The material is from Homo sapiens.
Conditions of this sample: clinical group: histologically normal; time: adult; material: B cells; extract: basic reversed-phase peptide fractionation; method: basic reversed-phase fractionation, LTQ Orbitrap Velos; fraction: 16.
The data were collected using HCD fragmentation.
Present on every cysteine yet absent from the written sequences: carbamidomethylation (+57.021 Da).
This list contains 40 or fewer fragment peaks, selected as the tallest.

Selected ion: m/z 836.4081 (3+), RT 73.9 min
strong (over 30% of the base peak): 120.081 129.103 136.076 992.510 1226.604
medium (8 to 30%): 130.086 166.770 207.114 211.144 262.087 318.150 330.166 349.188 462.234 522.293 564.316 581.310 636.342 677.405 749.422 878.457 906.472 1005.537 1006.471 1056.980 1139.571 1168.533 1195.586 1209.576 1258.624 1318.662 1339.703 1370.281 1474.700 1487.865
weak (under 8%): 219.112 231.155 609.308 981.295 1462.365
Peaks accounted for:
ion	m/z
y4	522.293
y5	636.342
y6	749.422
y7	878.457
y8	992.510
y9	1139.571
y10	1226.604
y11	1339.703
b2	219.112
b11	1168.533
y1-H2O	129.103
y1-NH3	130.086
y10-NH3	1209.576
ISFN internal	462.234
immonium F	120.081
immonium Y	136.076
Top candidate: FAKVDTDGNGYISFNELNDLFK
Conf.: 90%
PTMs: none | Formula: C114H167N27O37 | Calculated mass: 2506.2016 Da | Backbone bonds with an ion: 9 of 21 | From protein: Plastin-2 (LCP1, P13796) | Species: Homo sapiens | Order not fixed by the main ion series: F1-A2, K3-Y11, D19-K22